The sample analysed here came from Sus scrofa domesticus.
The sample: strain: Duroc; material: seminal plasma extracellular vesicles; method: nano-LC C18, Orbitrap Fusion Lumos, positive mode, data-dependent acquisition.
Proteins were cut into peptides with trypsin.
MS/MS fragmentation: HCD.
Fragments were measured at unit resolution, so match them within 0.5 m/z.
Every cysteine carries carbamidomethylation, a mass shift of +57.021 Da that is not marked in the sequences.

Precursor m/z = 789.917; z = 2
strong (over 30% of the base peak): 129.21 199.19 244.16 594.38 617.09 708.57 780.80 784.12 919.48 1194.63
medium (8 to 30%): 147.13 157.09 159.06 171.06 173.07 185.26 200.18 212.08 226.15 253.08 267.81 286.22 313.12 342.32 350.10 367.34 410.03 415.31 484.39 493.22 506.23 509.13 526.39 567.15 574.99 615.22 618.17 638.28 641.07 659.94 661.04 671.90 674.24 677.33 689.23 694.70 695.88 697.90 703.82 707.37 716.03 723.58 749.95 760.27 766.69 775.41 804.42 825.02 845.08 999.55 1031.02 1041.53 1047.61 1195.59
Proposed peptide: SPTVFQDKLMSTPK
P(correct): 0.99
Close rivals: none close
PTMs: none; Monoisotopic mass: 1577.8123 Da; Bond coverage: 8 of 13; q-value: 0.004; Protein match: ADAM metallopeptidase domain 28 (ADAM28, A0A0B8S0C4); Species: Sus scrofa; Measured neutral mass: 1577.819 Da; Termini: one end was not made by the enzyme; Order not fixed by the main ion series: S1-P2, K8-T12
Annotated peaks: 129.21 y1-H2O; 147.13 y1; 157.09 a2; 226.15 y2-H2O; 244.16 y2; 286.22 b3; 697.90 y12(2+); 775.41 b7; 780.80 precursor-H2O(2+); 804.42 y7; 919.48 y8; 999.55 b9-NH3; 1047.61 y9; 1194.63 y10; 1195.59 y10 13C